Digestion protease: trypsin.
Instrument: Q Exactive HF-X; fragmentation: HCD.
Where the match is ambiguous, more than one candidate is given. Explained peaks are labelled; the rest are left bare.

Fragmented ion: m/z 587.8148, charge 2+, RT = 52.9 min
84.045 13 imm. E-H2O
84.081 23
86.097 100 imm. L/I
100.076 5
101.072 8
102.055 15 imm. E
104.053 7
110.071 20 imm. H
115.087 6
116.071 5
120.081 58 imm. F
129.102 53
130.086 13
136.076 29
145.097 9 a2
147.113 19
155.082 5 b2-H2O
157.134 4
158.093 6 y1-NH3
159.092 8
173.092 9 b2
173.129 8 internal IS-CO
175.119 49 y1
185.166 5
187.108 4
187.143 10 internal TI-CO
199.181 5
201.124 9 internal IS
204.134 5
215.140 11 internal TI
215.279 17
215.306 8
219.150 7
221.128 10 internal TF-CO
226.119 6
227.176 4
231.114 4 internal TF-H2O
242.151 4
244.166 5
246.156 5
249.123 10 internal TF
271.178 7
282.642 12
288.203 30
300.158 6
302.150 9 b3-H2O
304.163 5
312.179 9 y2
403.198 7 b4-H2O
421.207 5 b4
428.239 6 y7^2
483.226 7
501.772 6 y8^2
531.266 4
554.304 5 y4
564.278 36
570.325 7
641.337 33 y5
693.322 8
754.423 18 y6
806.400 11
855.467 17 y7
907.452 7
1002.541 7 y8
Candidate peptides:
1. ATFTISIEHR (prob. 99%)
Formula: C52H83N15O16
Backbone bonds with an ion: 7 of 9
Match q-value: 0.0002